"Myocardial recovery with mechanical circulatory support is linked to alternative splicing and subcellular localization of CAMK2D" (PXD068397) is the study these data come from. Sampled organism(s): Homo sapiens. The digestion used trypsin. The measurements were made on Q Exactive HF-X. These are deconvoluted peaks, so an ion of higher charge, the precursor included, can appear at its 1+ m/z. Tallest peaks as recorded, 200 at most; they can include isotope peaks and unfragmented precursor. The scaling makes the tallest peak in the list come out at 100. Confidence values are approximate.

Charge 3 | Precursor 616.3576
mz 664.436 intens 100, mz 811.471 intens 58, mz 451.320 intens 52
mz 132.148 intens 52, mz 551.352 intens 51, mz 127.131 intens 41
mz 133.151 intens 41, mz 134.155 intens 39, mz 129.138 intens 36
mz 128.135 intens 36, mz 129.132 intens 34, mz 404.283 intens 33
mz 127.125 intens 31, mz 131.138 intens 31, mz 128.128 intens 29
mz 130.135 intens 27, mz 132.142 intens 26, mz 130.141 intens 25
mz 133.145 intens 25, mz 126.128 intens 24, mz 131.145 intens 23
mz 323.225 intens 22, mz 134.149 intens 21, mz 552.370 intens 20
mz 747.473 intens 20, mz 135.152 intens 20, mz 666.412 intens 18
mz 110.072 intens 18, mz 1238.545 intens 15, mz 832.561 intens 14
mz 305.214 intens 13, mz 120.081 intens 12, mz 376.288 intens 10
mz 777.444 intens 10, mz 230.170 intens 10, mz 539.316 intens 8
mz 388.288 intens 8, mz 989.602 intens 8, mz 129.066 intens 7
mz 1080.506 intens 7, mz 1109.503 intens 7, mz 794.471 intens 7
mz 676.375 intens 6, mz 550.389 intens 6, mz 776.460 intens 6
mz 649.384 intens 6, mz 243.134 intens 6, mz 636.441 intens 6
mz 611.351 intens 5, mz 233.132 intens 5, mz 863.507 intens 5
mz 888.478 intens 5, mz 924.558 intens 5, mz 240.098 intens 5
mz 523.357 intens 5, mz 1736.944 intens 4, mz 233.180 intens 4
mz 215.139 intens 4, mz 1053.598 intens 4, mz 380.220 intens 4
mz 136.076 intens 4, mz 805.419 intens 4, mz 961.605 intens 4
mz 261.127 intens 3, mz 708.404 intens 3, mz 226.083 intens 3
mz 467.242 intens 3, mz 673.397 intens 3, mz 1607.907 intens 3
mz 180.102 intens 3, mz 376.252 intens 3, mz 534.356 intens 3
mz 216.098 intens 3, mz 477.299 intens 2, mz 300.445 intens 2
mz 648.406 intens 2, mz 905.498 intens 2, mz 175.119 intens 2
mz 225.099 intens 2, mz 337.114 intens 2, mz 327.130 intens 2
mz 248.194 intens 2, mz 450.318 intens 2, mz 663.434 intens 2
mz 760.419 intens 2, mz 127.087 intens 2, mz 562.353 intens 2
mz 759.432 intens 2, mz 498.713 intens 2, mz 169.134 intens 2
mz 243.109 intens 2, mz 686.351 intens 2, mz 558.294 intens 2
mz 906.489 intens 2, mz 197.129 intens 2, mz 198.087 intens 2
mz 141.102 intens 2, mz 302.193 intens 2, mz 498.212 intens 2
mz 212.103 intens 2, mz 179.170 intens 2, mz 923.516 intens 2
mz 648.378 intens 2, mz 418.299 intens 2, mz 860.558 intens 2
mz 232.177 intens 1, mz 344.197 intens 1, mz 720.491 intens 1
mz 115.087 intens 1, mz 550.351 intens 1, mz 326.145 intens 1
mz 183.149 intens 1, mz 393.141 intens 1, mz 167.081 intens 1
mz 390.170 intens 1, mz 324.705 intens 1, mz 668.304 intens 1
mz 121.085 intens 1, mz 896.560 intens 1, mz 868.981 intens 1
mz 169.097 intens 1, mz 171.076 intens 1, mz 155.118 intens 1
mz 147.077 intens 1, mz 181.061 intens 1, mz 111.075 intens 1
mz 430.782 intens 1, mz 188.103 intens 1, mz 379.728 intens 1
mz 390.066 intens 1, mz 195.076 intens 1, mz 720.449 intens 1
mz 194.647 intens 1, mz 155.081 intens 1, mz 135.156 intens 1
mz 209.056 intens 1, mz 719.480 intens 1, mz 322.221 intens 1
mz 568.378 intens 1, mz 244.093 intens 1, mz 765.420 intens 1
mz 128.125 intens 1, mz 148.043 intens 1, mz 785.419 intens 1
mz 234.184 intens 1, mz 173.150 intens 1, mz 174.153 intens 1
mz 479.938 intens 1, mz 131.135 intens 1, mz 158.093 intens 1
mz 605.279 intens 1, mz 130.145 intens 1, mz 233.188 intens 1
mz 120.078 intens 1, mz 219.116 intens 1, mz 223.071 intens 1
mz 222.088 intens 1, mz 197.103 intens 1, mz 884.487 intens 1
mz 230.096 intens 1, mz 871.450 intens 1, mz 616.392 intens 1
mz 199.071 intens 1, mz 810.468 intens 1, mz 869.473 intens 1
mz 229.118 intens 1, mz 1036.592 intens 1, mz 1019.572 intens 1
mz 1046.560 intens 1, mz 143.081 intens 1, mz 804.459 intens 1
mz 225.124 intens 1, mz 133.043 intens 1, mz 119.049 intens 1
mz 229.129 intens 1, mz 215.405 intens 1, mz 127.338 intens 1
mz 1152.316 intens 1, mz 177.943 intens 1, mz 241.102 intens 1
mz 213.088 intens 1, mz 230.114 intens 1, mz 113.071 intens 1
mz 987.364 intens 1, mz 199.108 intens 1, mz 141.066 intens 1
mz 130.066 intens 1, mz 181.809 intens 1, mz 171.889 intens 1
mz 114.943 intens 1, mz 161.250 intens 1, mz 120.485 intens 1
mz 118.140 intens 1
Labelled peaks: 664.436 (b(3)); 811.471 (b(4)); 451.320 (y(1)); 132.148 (reporter ion); 551.352 (b(2)); 127.131 (reporter ion); 133.151 (reporter ion); 134.155 (reporter ion); 129.138 (reporter ion); 128.135 (reporter ion); 129.132 (reporter ion); 404.283 (b(1)); 127.125 (reporter ion); 131.138 (reporter ion); 128.128 (reporter ion); 130.135 (reporter ion); 132.142 (reporter ion); 130.141 (reporter ion); 133.145 (reporter ion); 126.128 (reporter ion); 131.145 (reporter ion); 134.149 (reporter ion); 552.370 (y(2)); 747.473 (b(4)-CH4SO); 135.152 (reporter ion); 666.412 (y(3)); 305.214 (tag ion); 120.081 (imm(F)); 376.288 (a(1)); 777.444 (y(4)-NH3); 989.602 (b(6)-CH4SO); 794.471 (y(4)); 776.460 (y(4)-H2O); 649.384 (y(3)-NH3); 243.134 (int. IE); 636.441 (a(3)); 233.132 (int. LM(ox)-CO); 924.558 (b(5)); 523.357 (a(2)); 215.139 (int. IE-CO); 1053.598 (b(6)); 261.127 (int. LM(ox)); 534.356 (y(2)-H2O); 216.098 (int. NT); 648.406 (y(3)-H2O); 905.498 (y(5)-H2O); 243.109 (int. QN); 906.489 (y(5)-NH3); 198.087 (int. NT-H2O); 923.516 (y(5)); 860.558 (b(5)-CH4SO); 390.170 (int. M(ox)IE); 324.705 (y(3)-H2O++); 121.085 (imm(F) isotope); 896.560 (a(5)); 188.103 (int. NT-CO); 135.156 (reporter ion); 128.125 (reporter ion); 131.135 (reporter ion); 130.145 (reporter ion); 1036.592 (y(6)); 1019.572 (y(6)-NH3); 225.124 (int. IE-H2O)
Interpretation: (tmtpro)-VFLM(ox)IEQNTK(tmtpro)
P(correct): 0.99
Modified residues: a TMTpro tag on the N-terminus, oxidation on M4 and a TMTpro tag on K10 | Elemental formula: C71[13C]14H141N15[15N]4O23S | Calculated monoisotopic mass: 1846.0520 Da | Bonds covered: 9 of 9 | Protein match: Alpha-1-antitrypsin (SERPINA1, P01009) | Position in protein: 395-404 | Protein's organism: Homo sapiens | Cleavage: one end was not made by the enzyme | Stretches of unproven order: none